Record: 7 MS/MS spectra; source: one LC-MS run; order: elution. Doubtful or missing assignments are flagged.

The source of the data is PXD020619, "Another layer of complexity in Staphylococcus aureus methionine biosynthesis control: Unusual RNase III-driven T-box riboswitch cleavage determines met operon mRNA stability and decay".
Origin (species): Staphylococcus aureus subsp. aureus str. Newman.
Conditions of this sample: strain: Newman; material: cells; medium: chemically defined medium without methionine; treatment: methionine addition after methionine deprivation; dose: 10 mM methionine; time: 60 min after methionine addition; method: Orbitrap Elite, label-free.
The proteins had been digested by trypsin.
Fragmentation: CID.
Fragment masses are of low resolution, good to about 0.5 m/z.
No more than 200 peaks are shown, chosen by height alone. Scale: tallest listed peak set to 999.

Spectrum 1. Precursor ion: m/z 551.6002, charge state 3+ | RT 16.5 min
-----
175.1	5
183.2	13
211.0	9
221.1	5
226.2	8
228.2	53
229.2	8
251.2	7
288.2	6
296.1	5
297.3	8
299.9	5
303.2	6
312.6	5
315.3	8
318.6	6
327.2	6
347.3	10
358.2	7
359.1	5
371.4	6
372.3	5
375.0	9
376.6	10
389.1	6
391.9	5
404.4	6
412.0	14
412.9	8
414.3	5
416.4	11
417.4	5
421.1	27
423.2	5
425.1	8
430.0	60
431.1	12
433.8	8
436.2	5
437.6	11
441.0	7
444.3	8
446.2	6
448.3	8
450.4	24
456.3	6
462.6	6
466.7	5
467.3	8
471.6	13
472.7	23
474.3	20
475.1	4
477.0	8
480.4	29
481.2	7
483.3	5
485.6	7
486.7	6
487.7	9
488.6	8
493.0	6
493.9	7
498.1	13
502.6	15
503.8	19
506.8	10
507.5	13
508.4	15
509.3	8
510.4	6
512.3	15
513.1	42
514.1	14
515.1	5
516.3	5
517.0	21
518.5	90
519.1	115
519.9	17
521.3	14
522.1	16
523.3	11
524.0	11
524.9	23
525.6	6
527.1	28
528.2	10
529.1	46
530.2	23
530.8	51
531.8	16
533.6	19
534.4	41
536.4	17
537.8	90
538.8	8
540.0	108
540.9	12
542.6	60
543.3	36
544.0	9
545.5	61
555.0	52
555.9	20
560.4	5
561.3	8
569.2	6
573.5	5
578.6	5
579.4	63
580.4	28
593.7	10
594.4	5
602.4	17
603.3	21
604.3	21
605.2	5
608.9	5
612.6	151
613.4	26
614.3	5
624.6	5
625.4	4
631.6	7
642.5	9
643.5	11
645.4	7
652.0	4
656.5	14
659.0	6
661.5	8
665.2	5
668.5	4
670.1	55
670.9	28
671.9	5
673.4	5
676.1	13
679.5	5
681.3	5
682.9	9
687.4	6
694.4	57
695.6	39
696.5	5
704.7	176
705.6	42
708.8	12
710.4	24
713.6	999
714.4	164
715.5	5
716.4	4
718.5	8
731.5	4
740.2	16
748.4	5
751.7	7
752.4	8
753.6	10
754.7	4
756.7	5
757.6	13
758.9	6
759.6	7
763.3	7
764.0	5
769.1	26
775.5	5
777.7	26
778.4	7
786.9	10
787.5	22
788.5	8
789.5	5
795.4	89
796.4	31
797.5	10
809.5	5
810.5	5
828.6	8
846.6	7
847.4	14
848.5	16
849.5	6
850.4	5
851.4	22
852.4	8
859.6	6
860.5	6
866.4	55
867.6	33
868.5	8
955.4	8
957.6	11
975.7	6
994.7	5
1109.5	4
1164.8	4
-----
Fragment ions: 450.4 is y3, 579.4 is y4, 694.4 is y5, 795.4 is y6, 866.4 is y7, 555.0 is y9 2+, 612.6 is y10 2+, 670.1 is y11 2+, 713.6 is y12 2+, 228.2 is b2, 545.5 is b5, 787.5 is b7, 480.4 is b9 2+, 537.8 is b10 2+, 704.7 is y12-H2O 2+, 580.4 is y4 isotope, 788.5 is b7 isotope, 796.4 is y6 isotope, 867.6 is y7 isotope
Ranking:
  VKSDN[Deamidated]NKATDEFQR (85%)
  VKSDNN[Deamidated]KATDEFQR (15%)

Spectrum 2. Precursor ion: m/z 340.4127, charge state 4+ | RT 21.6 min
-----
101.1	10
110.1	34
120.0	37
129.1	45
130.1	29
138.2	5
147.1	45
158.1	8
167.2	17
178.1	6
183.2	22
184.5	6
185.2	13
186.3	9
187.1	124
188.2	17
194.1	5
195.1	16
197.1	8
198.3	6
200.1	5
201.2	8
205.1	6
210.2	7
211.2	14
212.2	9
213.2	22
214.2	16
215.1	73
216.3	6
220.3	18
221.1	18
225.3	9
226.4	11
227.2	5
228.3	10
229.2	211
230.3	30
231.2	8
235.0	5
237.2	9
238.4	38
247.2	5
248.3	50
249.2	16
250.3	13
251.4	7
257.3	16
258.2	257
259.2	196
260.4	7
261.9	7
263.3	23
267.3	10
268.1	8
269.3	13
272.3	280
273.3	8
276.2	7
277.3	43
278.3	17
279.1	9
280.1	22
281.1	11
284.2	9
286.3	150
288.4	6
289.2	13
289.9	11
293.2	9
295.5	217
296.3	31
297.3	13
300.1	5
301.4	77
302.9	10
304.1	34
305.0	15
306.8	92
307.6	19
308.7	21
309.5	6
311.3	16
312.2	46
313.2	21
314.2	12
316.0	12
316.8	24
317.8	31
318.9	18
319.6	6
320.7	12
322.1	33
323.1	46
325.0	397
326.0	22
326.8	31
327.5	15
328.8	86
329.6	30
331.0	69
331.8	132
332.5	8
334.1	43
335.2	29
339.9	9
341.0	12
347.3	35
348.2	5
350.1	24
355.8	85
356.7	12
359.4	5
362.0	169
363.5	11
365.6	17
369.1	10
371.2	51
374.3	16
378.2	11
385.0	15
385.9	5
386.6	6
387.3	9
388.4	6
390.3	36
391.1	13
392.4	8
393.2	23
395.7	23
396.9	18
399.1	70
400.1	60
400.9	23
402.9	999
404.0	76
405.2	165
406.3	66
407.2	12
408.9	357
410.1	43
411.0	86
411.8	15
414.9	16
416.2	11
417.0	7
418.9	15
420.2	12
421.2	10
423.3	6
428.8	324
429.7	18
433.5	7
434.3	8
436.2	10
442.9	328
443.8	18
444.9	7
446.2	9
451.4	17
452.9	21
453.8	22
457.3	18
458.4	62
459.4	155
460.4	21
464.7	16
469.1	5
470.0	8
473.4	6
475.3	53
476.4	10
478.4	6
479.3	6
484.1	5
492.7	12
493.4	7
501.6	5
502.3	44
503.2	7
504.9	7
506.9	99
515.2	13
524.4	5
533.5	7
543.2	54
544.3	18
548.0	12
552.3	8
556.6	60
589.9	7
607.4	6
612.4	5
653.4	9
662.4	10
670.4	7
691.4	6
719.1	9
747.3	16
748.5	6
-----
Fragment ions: 147.1 is y1, 248.3 is y2, 347.3 is y3, 475.3 is y4, 306.8 is y5 2+, 408.9 is y7 2+, 355.8 is y9 3+, 543.2 is b4, 272.3 is b4 2+, 442.9 is b7 2+, 295.5 is b7 3+, 506.9 is b8 2+, 405.2 is b10 3+, 110.1 is H immonium, 476.4 is y4 isotope, 544.3 is b4 isotope
Ranking:
  M[Oxidation]FE[Dehydrated]HFGHQVTK (85%)
  anything else (15%)

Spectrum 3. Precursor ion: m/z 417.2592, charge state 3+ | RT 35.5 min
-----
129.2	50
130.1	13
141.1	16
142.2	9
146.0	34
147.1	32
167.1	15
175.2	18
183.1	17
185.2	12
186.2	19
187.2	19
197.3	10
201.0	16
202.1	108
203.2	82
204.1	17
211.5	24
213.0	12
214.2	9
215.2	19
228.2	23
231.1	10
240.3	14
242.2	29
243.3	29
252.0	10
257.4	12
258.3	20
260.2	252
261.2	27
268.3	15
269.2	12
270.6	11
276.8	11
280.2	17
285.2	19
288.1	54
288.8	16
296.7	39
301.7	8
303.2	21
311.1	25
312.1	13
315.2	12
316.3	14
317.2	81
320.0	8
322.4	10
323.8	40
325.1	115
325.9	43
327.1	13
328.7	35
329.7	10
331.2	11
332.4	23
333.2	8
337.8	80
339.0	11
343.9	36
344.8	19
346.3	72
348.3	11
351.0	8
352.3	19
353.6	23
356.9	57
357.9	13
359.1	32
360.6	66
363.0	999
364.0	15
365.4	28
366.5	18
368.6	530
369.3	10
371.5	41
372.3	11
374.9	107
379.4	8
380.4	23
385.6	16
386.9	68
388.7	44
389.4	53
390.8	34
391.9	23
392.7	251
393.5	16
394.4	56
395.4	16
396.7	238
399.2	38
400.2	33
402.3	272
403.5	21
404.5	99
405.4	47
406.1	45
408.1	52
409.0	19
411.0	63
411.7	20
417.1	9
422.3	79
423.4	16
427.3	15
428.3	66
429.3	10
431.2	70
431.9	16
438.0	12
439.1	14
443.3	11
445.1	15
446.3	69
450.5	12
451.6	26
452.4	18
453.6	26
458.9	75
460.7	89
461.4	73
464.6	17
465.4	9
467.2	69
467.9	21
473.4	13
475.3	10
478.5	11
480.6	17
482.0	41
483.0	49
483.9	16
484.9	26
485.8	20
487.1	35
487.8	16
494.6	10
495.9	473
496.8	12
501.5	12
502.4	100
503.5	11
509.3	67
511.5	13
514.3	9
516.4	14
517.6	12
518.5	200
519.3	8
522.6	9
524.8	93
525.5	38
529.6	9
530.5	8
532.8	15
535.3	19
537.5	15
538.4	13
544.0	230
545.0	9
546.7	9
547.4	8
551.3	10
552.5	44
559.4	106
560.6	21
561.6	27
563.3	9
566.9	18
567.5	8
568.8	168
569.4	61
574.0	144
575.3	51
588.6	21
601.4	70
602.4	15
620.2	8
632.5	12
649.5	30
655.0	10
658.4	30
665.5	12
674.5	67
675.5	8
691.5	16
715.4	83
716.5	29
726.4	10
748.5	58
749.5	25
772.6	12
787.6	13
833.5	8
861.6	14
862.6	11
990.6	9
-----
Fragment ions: 260.2 is y2, 389.4 is y3, 502.4 is y4, 601.4 is y5, 715.4 is y6, 649.5 is b5, 748.5 is b6, 374.9 is b6 2+, 495.9 is b8 2+, 368.6 is b9 3+, 518.5 is b4-NH3, 325.1 is b5 2+ or b8-H2O 3+, 503.5 is y4 isotope, 519.3 is b4-NH3 isotope, 602.4 is y5 isotope, 716.5 is y6 isotope, 749.5 is b6 isotope
Ranking:
  [Carbamidomethyl]-KVHINVIEIK (60%)
  K[Carbamidomethyl]VHINVIEIK (5%)
  anything else (35%)

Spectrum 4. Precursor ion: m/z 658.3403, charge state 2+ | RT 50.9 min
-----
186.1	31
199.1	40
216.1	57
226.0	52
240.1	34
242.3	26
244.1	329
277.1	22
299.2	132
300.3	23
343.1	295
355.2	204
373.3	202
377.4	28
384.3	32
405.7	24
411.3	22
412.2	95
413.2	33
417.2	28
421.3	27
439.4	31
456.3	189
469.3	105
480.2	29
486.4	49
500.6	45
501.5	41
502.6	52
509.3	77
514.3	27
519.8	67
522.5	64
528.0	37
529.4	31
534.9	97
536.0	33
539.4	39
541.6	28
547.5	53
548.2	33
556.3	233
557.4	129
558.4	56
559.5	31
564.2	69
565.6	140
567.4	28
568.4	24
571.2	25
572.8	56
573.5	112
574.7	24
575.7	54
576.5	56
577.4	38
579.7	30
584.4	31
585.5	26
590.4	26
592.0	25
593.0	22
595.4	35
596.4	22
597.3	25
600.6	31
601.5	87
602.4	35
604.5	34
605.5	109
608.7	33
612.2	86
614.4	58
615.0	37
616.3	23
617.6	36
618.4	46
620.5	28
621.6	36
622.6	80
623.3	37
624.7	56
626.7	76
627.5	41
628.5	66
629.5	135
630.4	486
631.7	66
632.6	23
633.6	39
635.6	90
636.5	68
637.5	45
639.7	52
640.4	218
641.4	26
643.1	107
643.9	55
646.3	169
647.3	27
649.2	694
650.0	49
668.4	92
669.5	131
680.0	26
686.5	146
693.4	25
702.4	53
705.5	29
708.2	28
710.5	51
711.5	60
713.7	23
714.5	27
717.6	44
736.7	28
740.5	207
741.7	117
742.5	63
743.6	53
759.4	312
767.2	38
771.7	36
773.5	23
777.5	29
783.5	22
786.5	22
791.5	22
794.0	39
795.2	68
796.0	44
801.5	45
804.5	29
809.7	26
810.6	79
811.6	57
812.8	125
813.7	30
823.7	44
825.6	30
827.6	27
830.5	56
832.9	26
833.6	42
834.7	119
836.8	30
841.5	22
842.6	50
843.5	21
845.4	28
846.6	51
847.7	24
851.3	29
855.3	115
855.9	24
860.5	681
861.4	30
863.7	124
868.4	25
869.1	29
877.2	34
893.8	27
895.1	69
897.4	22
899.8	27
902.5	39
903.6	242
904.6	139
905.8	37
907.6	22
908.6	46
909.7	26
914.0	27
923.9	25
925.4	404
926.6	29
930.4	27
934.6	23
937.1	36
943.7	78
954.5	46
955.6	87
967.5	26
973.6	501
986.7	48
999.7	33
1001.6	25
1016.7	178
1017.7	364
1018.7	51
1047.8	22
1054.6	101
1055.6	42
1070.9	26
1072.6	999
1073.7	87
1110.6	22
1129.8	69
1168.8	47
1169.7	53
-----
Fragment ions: none made
Ranking: no reliable match

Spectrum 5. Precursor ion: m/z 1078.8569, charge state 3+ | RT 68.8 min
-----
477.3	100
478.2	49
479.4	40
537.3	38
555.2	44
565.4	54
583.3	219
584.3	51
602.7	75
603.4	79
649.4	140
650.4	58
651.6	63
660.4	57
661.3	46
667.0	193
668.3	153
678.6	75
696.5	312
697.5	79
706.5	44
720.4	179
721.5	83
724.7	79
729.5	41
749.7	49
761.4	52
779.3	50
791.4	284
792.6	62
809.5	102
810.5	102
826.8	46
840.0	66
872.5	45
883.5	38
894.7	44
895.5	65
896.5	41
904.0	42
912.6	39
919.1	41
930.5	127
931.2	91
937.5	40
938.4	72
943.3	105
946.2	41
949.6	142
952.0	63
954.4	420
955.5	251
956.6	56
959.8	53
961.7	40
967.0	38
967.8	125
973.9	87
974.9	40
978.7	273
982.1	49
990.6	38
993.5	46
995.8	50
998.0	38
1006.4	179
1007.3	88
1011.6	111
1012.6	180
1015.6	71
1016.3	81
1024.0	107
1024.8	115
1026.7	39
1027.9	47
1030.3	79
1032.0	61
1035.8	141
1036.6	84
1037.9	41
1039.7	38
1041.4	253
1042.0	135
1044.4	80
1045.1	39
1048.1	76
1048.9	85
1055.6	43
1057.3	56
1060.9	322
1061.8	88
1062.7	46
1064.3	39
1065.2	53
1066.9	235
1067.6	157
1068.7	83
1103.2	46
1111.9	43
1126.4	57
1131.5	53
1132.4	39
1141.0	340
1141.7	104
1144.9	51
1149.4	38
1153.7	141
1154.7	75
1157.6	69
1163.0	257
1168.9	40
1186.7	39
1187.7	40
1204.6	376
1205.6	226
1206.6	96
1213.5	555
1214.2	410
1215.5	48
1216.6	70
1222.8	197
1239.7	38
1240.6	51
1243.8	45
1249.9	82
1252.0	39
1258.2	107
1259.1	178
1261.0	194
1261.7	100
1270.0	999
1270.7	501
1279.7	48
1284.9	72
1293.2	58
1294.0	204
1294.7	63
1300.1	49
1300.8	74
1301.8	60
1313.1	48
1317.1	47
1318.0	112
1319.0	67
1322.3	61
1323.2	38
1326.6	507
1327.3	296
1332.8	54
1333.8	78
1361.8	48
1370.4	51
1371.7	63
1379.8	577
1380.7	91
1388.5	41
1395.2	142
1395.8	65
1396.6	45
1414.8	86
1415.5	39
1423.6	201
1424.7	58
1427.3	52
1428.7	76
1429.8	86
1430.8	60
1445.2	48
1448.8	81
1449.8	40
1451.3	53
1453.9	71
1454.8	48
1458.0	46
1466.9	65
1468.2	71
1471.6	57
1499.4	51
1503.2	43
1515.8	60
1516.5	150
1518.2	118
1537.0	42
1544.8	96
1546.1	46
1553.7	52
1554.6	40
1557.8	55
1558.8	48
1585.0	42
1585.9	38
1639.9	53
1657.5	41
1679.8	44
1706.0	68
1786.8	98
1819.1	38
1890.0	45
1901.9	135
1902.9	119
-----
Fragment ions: 477.3 is y4, 649.4 is y6, 720.4 is y7, 791.4 is y8, 954.4 is y9, 1067.6 is y10, 1204.6 is y11, 1332.8 is y12, 667.0 is y12 2+, 1163.0 is y20 2+, 1213.5 is y21 2+, 1270.0 is y22 2+, 1326.6 is y23 2+, 1395.2 is y24 2+, 1423.6 is y25 2+, 949.6 is y25 3+, 978.7 is y26 3+, 1518.2 is y27 2+, 583.3 is b6, 696.5 is b7, 809.5 is b8, 1153.7 is b11, 1428.7 is b13, 1557.8 is b14, 1016.3 is b18 2+, 1141.0 is b20 2+, 1222.8 is b21 2+, 1258.2 is b22 2+, 1379.8 is b25 2+, 1516.5 is b27 2+, 1544.8 is b28 2+, 1414.8 is y25-H2O 2+, 1041.4 is y18 2+ or y28 3+, 584.3 is b6 isotope, 650.4 is y6 isotope, 697.5 is b7 isotope, 721.5 is y7 isotope, 792.6 is y8 isotope, 955.5 is y9 isotope, 1068.7 is y10 isotope, 1154.7 is b11 isotope, 1205.6 is y11 isotope, 1558.8 is b14 isotope
Ranking:
  LSTSGHILTNEFQQ[Deamidated]TEDKHIYAAGDC[Carbamidomethyl]IGK (20%)
  LSTSGHILTNEFQ[Deamidated]QTEDKHIYAAGDC[Carbamidomethyl]IGK (10%)
  anything else (70%)

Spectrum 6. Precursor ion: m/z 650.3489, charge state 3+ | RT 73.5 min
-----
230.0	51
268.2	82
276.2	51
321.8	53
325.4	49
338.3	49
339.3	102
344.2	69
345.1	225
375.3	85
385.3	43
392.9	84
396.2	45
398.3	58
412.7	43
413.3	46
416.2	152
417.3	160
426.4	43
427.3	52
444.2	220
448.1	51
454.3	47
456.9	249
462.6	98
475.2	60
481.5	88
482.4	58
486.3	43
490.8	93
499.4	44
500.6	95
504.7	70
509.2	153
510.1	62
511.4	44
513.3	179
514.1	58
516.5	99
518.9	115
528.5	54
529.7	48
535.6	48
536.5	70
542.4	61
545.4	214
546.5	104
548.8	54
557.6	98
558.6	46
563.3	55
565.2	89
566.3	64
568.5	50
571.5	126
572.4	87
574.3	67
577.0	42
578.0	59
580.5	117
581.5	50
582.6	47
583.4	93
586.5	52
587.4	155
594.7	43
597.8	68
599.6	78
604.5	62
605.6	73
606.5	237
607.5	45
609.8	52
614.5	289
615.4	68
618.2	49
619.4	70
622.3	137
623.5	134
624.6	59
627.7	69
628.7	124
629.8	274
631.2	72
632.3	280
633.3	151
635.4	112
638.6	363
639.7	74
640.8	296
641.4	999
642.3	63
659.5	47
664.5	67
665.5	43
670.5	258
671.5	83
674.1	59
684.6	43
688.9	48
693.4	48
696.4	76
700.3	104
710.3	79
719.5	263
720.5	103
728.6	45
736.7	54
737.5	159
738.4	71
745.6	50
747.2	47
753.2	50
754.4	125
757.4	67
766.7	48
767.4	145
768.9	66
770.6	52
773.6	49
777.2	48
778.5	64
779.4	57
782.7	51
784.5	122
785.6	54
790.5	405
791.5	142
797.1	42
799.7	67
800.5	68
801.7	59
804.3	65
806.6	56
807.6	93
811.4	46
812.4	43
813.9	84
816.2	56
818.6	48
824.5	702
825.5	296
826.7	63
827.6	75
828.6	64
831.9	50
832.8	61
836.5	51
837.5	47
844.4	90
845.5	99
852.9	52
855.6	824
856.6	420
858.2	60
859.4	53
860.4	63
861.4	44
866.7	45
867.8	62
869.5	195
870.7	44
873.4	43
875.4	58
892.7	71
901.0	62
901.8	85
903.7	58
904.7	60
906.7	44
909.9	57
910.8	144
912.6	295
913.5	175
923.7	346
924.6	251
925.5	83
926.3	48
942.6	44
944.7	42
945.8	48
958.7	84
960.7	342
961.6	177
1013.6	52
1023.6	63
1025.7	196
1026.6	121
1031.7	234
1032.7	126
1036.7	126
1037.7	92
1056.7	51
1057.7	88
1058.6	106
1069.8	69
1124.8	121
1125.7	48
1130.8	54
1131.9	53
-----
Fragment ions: 536.5 is y4, 737.5 is y6, 824.5 is y7, 923.7 is y8, 462.6 is y8 2+, 1036.7 is y9, 518.9 is y9 2+, 385.3 is b3, 670.5 is b5, 784.5 is b6, 392.9 is b6 2+, 912.6 is b7, 456.9 is b7 2+, 1025.7 is b8, 513.3 is b8 2+, 1124.8 is b9, 901.8 is b15 2+, 719.5 is y6-H2O, 606.5 is b10 2+ or y5-NH3, 671.5 is b5 isotope, 738.4 is y6 isotope, 785.6 is b6 isotope, 825.5 is y7 isotope, 913.5 is b7 isotope, 924.6 is y8 isotope, 1026.6 is b8 isotope, 1037.7 is y9 isotope, 1125.7 is b9 isotope
Ranking:
  RVEWVNQLVSNSFNKK with an M+1 precursor (70%)
  RVEWVNQLVSN[Deamidated]SFNKK (15%)
  anything else (15%)

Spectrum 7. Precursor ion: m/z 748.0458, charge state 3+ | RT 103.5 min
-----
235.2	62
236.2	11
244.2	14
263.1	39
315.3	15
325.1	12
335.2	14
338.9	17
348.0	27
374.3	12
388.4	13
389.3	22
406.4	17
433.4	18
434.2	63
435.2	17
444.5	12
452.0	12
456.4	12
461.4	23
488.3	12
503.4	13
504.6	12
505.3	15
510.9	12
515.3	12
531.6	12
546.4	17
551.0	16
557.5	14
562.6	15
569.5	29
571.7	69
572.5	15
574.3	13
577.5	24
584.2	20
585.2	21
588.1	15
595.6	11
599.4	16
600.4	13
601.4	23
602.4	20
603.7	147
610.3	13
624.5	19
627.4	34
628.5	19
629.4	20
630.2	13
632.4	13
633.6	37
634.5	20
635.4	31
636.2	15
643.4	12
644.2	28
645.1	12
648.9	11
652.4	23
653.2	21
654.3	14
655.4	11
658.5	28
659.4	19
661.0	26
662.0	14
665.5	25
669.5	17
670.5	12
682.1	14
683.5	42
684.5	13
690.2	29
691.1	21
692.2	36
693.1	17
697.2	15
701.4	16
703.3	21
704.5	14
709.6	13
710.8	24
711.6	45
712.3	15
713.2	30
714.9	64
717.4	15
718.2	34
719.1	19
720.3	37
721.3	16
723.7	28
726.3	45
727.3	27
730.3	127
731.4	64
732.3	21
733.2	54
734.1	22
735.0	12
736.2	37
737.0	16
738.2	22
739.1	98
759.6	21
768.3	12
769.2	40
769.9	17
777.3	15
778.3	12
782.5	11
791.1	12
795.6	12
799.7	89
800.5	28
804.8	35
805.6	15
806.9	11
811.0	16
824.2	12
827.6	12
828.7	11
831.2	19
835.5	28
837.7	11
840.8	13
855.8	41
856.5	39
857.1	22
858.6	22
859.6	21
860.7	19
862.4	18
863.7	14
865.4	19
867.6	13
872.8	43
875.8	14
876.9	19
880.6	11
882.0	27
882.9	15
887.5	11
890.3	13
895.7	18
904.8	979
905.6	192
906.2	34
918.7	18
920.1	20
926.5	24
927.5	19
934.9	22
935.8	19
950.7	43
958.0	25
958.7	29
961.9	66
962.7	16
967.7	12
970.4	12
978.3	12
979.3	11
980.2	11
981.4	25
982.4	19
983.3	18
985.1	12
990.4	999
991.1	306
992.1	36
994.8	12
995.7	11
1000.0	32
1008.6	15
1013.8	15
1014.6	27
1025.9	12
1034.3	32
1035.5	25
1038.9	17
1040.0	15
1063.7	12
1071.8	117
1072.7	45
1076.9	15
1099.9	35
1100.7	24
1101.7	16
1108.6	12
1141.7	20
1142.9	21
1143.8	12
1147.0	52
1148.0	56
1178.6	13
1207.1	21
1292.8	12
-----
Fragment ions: 799.7 is y14 2+, 904.8 is y16 2+, 603.7 is y16 3+, 1071.8 is y19 2+, 263.1 is b2, 434.2 is b4, 644.2 is b6, 858.6 is b8, 235.2 is a2, 990.4 is y18 2+ or b18 2+, 435.2 is b4 isotope, 645.1 is b6 isotope
Ranking:
  VYGNPILTM[Oxidation]VEGEVKFEGDK with an M+1 precursor (98%)